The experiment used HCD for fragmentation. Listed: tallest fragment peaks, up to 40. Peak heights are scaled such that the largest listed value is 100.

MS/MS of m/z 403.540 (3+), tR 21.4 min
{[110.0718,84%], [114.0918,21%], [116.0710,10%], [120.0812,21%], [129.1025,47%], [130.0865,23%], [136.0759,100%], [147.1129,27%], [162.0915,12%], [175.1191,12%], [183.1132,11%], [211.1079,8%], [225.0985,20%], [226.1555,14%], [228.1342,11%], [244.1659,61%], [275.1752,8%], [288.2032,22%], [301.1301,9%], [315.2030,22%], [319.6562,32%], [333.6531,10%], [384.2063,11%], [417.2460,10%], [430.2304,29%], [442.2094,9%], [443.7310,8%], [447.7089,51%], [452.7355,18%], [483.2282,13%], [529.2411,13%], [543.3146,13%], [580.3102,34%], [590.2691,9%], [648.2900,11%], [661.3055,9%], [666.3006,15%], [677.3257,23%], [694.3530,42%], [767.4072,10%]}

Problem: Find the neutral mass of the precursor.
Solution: 1207.598 Da. Working: subtract the proton mass 1.00728 from the m/z, then multiply by 3.

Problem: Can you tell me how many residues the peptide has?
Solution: It has 10 residues.

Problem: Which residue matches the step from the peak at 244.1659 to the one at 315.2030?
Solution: A difference of 71.0371 is observed; it matches alanine (A), residue mass 71.0371.

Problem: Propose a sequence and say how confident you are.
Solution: [Acetyl]-VYHSHIDAPK, confident

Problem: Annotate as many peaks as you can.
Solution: 147.1129 -> y1+, 244.1659 -> y2+, 315.2030 -> y3+, 430.2304 -> y4+, 543.3146 -> y5+, 767.4072 -> y7+, 384.2063 -> y7++, 452.7355 -> y8++, 442.2094 -> b3+, 529.2411 -> b4+, 666.3006 -> b5+, 333.6531 -> b5++, 447.7089 -> b7++, 483.2282 -> b8++, 129.1025 -> y1-H2O+, 130.0865 -> y1-NH3+, 226.1555 -> y2-H2O+, 443.7310 -> y8-H2O++, 648.2900 -> b5-H2O+, 114.0918 -> a1+, 225.0985 -> HS internal, 301.1301 -> YH internal, 110.0718 -> immonium H, 136.0759 -> immonium Y

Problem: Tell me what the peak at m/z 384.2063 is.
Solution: The peak at m/z 384.2063 is y7++: the last 7 residues (SHIDAPK), charge 2+.